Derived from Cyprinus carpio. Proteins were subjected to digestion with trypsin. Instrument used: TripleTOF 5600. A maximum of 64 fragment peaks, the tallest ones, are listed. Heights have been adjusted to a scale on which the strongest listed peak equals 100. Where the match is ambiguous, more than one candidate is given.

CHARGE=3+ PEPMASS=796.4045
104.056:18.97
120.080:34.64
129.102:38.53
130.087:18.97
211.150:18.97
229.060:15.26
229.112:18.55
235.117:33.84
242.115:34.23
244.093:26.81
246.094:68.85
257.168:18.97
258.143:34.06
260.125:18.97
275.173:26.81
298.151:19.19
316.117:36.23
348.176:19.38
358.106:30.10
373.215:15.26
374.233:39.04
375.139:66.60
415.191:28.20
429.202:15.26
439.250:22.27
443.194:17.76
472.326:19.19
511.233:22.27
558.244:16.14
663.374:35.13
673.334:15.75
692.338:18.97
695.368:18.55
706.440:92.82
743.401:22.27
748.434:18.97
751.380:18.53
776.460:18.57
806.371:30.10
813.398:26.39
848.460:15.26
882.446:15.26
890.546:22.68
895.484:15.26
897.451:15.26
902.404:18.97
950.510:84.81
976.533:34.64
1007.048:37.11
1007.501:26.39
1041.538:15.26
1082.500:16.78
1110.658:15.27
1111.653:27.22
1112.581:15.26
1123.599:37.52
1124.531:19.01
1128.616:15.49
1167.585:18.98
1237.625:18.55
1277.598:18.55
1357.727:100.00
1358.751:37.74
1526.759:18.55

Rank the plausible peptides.
* MNELGEEVKPHFEAIFAAVQK | near certain

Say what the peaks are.
120.080 immonium F
129.102 y1-H2O
130.087 y1-NH3
229.060 b2-NH3
244.093 int(NE)
246.094 b2
258.143 y2-NH3
275.173 y2
358.106 b3-NH3
374.233 y3
375.139 b3
429.202 int(ELGE)
511.233 int(PHFE)
663.374 y6
743.401 y13++
776.460 y7
806.371 b14++
848.460 y15-H2O++
902.404 b8
950.510 y17++
976.533 y9
1007.048 y18++
1007.501 b18++
1123.599 y10
1357.727 y12